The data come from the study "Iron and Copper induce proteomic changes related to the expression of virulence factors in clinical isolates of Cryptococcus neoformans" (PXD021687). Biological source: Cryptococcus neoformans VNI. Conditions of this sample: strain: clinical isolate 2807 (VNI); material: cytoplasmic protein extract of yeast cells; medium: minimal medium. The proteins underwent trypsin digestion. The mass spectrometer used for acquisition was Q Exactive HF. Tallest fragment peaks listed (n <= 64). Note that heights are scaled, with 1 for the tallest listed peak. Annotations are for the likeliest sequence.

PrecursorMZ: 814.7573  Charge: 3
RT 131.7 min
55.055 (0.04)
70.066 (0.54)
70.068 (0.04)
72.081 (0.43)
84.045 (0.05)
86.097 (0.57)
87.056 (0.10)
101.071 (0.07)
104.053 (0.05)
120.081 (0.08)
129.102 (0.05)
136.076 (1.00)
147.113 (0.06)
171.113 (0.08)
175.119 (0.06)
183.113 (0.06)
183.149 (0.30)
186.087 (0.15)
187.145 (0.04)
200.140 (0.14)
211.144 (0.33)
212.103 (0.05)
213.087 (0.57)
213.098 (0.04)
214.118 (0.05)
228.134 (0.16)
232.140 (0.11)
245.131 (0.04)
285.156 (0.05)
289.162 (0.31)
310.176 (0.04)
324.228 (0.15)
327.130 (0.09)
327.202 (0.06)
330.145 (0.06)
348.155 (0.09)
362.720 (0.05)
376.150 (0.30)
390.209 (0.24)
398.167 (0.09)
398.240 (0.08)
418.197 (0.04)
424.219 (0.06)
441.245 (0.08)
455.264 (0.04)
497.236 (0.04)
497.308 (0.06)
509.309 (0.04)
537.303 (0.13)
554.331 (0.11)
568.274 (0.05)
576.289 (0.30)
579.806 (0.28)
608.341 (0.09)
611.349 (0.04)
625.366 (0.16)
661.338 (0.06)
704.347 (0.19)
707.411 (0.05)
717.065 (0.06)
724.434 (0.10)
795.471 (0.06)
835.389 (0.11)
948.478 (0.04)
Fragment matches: 175.12 = y1 +R, 232.14 = y2 +G, 289.16 = y3 +G, 390.21 = y4 +T, 576.29 = y5 +W, 704.35 = y6 +Q, 835.39 = y7 +M, 418.20 = y7 2+, 948.48 = y8 +I, 579.81 = y10 2+ +PI, 661.34 = y11 2+ +Y, 228.13 = b2 +QV, 327.20 = b3 +V, 441.25 = b4 +N, 554.33 = b5 +I, 625.37 = b6 +A, 724.43 = b7 +V, 795.47 = b8 +A, 310.18 = b3-NH3, 424.22 = b4-NH3, 537.30 = b5-NH3, 608.34 = b6-NH3, 707.41 = b7-NH3, 101.07 = a1, 200.14 = a2, 171.11 = internal AV, 183.15 = internal PI-CO, 186.09 = internal AN, 211.14 = internal PI, 212.10 = internal NP, 213.09 = internal PD, 214.12 = internal VN, 245.13 = internal IM, 285.16 = internal VAN, 324.23 = internal PII, 327.13 = internal NPD, 376.15 = internal PDY, 398.17 = internal ANPD, 398.24 = internal VNIA, 70.07 = imm P, 72.08 = imm V, 84.05 = imm Q-NH3, 86.10 = imm L/I, 87.06 = imm N, 104.05 = imm M, 136.08 = imm Y
Matches:
1. QVVNIAVANPDYPIIMQWTGGR - near certain
Chemical formula: C110H172N30O31S | Calculated monoisotopic mass: 2441.2525 Da | Bonds covered: 17 of 21 | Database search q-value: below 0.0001 | Protein: Fatty acid synthase subunit beta, fungi type (CNAG_02099, J9VVH4) | Residues: 724-745 | Taxon: Cryptococcus neoformans